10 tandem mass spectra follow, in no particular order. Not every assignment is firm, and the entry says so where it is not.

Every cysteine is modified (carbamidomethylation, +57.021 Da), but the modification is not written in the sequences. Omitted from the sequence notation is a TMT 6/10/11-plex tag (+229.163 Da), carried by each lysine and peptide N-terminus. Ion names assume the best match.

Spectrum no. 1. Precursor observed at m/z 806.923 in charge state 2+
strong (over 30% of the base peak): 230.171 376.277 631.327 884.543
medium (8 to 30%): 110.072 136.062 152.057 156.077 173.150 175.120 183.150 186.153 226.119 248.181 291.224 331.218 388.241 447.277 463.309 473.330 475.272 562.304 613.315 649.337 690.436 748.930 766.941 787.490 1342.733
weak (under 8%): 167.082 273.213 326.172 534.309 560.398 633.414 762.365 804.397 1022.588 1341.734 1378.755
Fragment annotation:
ion	m/z
y1+	376.277
y2+	463.309
y4+	633.414
y5+	690.436
y6+	787.490
y7+	884.543
b1+	331.218
b2+	388.241
b3+	475.272
b4+	562.304
b5-H3PO4+	631.327
a3+	447.277
a4+	534.309
intact tag	230.171
Possible sequences:
#1 TGSSS(+79.97)PPGGLSK (confidence 0.98)
Elemental formula: C60[13C]8H116N15[15N]2O25P
Share of listed intensity explained: 55%

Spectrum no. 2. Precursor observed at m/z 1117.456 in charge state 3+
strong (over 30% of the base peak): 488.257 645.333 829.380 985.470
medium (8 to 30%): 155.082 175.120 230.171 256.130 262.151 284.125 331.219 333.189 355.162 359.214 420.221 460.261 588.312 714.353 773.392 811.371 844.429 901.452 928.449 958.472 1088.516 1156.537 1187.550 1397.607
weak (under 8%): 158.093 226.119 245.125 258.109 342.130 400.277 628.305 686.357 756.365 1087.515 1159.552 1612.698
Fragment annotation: -
Possible sequences: no peptide assigned

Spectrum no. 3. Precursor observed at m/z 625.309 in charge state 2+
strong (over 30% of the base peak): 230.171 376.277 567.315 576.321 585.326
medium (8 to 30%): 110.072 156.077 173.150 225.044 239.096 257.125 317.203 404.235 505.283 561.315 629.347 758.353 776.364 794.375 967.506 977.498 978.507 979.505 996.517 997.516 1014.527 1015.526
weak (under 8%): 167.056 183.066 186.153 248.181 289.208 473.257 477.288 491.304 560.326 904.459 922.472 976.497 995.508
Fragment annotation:
ion	m/z
y1+	376.277
y2+	491.304
b1+	317.203
b2+	404.235
b3+	505.283
y3-H3PO4+	560.326
b6-H3PO4+	776.364
a1+	289.208
a3+	477.288
parent-H3PO4++	576.321
intact tag	230.171
Possible sequences:
#1 SSTSS(+79.97)DK (confidence 0.75)
#2 SSTS(+79.97)SDK (confidence 0.20)

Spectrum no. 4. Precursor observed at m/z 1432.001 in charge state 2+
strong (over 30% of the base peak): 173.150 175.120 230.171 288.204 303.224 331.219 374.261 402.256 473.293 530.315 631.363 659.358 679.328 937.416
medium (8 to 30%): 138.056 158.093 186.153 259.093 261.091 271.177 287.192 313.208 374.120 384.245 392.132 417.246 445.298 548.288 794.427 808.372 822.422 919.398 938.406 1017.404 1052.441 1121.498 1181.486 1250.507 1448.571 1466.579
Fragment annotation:
ion	m/z
y1+	175.120
y2+	288.204
y3+	417.246
y4+	548.288
y5+	679.328
y6+	808.372
y8+	1052.441
y9+	1181.486
b1+	331.219
b2+	402.256
b3+	473.293
b4+	530.315
b5+	659.358
b6+	822.422
y1-NH3+	158.093
y2-NH3+	271.177
y7-H2O+	919.398
y10-H3PO4+	1250.507
b2-H2O+	384.245
b9-H3PO4+	1121.498
a1+	303.224
a2+	374.261
a3+	445.298
a5+	631.363
a6+	794.427
EE internal	259.093
EM internal	261.091
EDE internal	374.120
EMM internal	392.132
intact tag	230.171
Possible sequences:
#1 TAAGEYDS(+79.97)DS(+79.97)ES(+79.97)EDEEMMEIR (confidence 0.85)
#2 TAAGEY(+79.97)DS(+79.97)DSES(+79.97)EDEEMMEIR (confidence 0.10)
Elemental formula: C102[13C]4H167N25[15N]O56P3S2
Share of listed intensity explained: 84%

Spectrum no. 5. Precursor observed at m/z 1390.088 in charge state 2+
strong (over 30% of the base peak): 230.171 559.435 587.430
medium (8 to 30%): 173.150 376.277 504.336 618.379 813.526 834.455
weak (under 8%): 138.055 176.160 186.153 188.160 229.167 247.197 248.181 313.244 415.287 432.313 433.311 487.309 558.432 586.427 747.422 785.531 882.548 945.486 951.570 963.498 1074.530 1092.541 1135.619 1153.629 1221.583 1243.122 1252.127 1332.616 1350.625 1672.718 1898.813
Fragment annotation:
ion	m/z
y1+	376.277
y2+	504.336
y3+	618.379
y4+	747.422
y5+	834.455
y6+	963.498
y7+	1092.541
y8+	1221.583
y9+	1350.625
b1+	587.430
b3+	813.526
y2-NH3+	487.309
y6-H2O+	945.486
y7-H2O+	1074.530
y9-H2O+	1332.616
b4-H3PO4+	882.548
a1+	559.435
a3+	785.531
intact tag	230.171
Possible sequences:
#1 KPES(+79.97)S(+79.97)S(+79.97)DEEEESENQK (confidence 0.99)
Elemental formula: C96[13C]12H177N23[15N]3O52P3
Share of listed intensity explained: 78%

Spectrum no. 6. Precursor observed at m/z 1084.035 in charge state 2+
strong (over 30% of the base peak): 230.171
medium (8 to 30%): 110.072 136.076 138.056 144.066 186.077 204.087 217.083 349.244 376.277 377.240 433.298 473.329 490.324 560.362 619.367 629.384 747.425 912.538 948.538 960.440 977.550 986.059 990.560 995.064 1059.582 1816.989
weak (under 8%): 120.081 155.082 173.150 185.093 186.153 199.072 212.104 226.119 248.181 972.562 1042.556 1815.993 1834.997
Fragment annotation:
ion	m/z
y1+	376.277
y3+	560.362
b1+	377.240
b2+	490.324
b3+	619.367
b4+	747.425
b6+	990.560
y4-H3PO4+	629.384
y7-H3PO4+	912.538
b7-H3PO4+	1059.582
a1+	349.244
imm(F)	120.081
intact tag	230.171
Possible sequences:
#1 FLEQSRS(+79.97)PSVS(+79.97)PSK (confidence 0.85)
#2 FLEQSRS(+79.97)PS(+79.97)VSPSK (confidence 0.05)
Elemental formula: C83[13C]8H151N21[15N]2O33P2
Share of listed intensity explained: 50%

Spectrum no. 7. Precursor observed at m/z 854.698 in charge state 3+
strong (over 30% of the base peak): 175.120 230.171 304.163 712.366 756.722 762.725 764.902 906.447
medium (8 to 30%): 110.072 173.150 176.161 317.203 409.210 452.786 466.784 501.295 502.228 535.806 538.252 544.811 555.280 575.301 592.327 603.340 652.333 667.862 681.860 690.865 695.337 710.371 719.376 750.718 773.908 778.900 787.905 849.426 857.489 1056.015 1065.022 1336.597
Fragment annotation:
ion	m/z
y1+	175.120
y2+	304.163
b1+	317.203
b4+	575.301
b5++	466.784
y4-H3PO4+	502.228
y6-H3PO4+	712.366
y7-H3PO4+	849.426
y8-H3PO4+	906.447
b6-H3PO4++	501.295
b7-H3PO4++	544.811
imm(H)	110.072
intact tag	230.171
Possible sequences:
#1 SGSNKS(+79.97)SY(+79.97)EGHPLS(+79.97)EER (confidence 0.55)
#2 SGSNKS(+79.97)S(+79.97)YEGHPLS(+79.97)EER (confidence 0.30)
#3 SGSNKSS(+79.97)Y(+79.97)EGHPLS(+79.97)EER (confidence 0.15)

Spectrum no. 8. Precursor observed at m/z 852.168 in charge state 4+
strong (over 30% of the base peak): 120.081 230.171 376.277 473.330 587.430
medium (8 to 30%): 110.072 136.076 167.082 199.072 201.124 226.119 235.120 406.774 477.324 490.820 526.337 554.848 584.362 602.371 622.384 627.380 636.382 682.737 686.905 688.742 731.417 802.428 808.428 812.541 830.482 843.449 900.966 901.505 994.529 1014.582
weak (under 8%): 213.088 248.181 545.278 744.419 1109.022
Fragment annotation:
ion	m/z
y1+	376.277
y2+	473.330
y3+	602.371
y4+	731.417
y5+	830.482
b1+	587.430
b3+	812.541
b3++	406.774
b5++	490.820
b6++	526.337
b7++	554.848
b8++	636.382
b9++	686.905
b10++	744.419
y3-H2O+	584.362
b8-H2O++	627.380
b12-H3PO4++	843.449
b13-H3PO4++	900.966
b17-H3PO4++	1109.022
PQ internal	226.119
imm(F)	120.081
imm(Y)	136.076
intact tag	230.171
Possible sequences:
#1 KPQPAAGYTDS(+79.97)EDEGDDLFVEEPK isolated at M+1 (confidence 0.95)
Elemental formula: C138[13C]12H230N30[15N]3O54P
Share of listed intensity explained: 72%

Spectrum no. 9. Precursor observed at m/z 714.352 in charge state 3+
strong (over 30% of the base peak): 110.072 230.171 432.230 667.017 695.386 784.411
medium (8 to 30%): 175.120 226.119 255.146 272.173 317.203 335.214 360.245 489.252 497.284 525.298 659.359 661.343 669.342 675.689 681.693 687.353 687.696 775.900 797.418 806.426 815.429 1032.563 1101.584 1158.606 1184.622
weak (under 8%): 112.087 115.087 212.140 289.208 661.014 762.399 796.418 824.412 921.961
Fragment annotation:
ion	m/z
y1+	175.120
y2+	272.173
y4+	497.284
y6+	695.386
y9++	525.298
b1+	317.203
b2+	432.230
b3+	489.252
b5+	687.353
b6+	824.412
y2-NH3+	255.146
y9-NH3+	1032.563
b5-H2O+	669.342
a1+	289.208
a5+	659.359
a6+	796.418
parent-H3PO4+++	681.693
PQ internal	226.119
imm(H)	110.072
imm(R-NH3)	112.087
intact tag	230.171
Possible sequences:
#1 SN(+0.98)GPTHTS(+79.97)PTRPTPQPR (confidence 0.85)
#2 SN(+0.98)GPTHT(+79.97)SPTRPTPQPR (confidence 0.15)
Elemental formula: C84[13C]4H143N27[15N]O32P
Share of listed intensity explained: 63%

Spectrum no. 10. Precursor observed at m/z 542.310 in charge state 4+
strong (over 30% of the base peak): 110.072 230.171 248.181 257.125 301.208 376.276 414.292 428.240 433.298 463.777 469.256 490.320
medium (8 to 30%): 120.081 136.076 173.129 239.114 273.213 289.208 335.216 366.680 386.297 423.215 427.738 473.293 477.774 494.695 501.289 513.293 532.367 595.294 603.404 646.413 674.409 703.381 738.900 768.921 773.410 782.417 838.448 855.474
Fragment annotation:
ion	m/z
y1+	376.276
y2+	433.298
y3+	490.320
y4+	646.413
y11+++	428.240
b1+	301.208
b12++	703.381
b12+++	469.256
b15++	838.448
y3-NH3+	473.293
y16-H3PO4++	855.474
a1+	273.213
intact tag	230.171
Possible sequences:
#1 AGGRVGRAS(+79.97)GRAGGRGGK isolated at M+1 (confidence 0.90)
Elemental formula: C79[13C]8H156N33[15N]2O27P
Share of listed intensity explained: 40%

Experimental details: Origin (species): Mus musculus.